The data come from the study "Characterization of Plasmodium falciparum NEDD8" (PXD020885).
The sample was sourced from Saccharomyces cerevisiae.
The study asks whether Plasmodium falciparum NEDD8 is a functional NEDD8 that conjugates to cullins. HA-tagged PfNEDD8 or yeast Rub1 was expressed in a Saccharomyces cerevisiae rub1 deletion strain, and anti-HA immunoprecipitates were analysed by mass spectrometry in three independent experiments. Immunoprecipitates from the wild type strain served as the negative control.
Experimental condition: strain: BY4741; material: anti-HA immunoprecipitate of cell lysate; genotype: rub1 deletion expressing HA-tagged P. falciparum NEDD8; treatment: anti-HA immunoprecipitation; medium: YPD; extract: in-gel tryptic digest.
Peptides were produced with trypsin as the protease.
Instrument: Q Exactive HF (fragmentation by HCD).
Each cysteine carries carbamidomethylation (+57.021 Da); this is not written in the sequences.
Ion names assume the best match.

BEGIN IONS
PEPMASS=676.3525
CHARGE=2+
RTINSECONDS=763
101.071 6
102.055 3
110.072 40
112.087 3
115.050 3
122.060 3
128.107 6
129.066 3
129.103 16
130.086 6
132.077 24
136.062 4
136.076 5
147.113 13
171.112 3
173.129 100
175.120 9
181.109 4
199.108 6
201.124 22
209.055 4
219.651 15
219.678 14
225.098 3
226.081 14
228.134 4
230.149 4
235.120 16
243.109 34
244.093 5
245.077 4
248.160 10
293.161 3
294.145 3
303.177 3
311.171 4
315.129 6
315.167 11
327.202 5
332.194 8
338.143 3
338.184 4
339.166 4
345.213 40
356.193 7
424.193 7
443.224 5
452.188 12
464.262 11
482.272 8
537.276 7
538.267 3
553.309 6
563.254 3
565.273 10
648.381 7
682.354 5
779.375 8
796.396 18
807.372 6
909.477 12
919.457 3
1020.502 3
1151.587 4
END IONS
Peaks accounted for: y1 +K at 147.113, y2 +T at 248.160, y3 +P at 345.213, y4 +H at 482.272, y5 +A at 553.309, y6 +E at 682.354, y7 +N at 796.396, y8 +I at 909.477, y10 +NQ at 1151.587, b2 +SI at 201.124, b3 +N at 315.167, b4 +Q at 443.224, y1-H2O at 129.103, y1-NH3 at 130.086, y2-H2O at 230.149, y3-H2O at 327.202, y4-H2O at 464.262, y7-NH3 at 779.375, a2 at 173.129, internal-PT-CO at 171.112, internal-PT at 199.108, internal-NE-H2O at 226.081, internal-IN at 228.134, internal-HP at 235.120, internal-NQ at 243.109, internal-NE at 244.093, internal-NEA at 315.129, internal-EAH at 338.143, internal-INQ at 356.193, internal-NEAH at 452.188, immonium Q at 101.071, immonium E at 102.055, immonium H at 110.072
Best match: SINQINEAHPTK [0.99]
Chemical formula: C57H94N18O20; Calculated mass: 1350.6892 Da; Intensity explained: 72%; Cleavages seen: 10 of 11; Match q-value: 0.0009; Protein match: Large ribosomal subunit protein eL20A (RPL20A, P0CX23); Residues: 60-71; Species: Saccharomyces cerevisiae; Precursor neutral mass: 1350.690 Da